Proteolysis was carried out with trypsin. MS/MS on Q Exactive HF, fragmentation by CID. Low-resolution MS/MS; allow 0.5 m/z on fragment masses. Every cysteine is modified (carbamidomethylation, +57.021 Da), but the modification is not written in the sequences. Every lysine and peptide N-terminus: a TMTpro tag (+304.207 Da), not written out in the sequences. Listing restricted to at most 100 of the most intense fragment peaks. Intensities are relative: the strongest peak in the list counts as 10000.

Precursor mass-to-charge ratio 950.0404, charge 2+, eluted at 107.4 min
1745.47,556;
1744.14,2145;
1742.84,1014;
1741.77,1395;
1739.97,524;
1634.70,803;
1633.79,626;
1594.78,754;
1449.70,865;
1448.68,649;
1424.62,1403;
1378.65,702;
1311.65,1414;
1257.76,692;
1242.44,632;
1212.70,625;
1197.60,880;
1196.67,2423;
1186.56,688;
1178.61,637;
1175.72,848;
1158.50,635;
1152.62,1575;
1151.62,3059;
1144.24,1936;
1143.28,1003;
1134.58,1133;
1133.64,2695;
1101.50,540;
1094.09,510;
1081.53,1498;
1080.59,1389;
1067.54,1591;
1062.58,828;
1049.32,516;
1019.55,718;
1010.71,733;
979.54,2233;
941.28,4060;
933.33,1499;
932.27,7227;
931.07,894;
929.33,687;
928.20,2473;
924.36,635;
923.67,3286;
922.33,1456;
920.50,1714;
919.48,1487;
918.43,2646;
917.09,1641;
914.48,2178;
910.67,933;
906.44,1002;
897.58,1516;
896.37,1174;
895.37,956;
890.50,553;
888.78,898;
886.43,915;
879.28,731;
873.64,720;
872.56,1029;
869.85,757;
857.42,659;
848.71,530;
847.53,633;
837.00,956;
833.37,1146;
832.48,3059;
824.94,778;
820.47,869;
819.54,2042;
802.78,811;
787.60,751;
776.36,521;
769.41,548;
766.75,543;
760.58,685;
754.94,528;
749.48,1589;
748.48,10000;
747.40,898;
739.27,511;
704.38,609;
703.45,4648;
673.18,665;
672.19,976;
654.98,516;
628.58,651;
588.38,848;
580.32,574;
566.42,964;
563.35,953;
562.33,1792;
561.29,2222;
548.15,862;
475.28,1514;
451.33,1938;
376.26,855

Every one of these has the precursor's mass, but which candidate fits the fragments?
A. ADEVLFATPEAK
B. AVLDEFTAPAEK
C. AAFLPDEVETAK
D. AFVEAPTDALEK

B.

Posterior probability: 0.99
Assignments:
mz,ion
376.26,b1
451.33,y1
475.28,b2
580.32,y2
588.38,b3
703.45,b4
704.38,b4 isotope
748.48,y4
749.48,y4 isotope
819.54,y5
820.47,y5 isotope
832.48,b5
833.37,b5 isotope
920.50,y6
941.28,parent-H2O^2+
979.54,b6
1062.58,b7-H2O
1067.54,y7
1080.59,b7
1133.64,b8-H2O
1134.58,b8-H2O isotope
1151.62,b8
1152.62,b8 isotope
1178.61,y8-H2O
1196.67,y8
1197.60,y8 isotope
1311.65,y9
1424.62,y10
1448.68,b11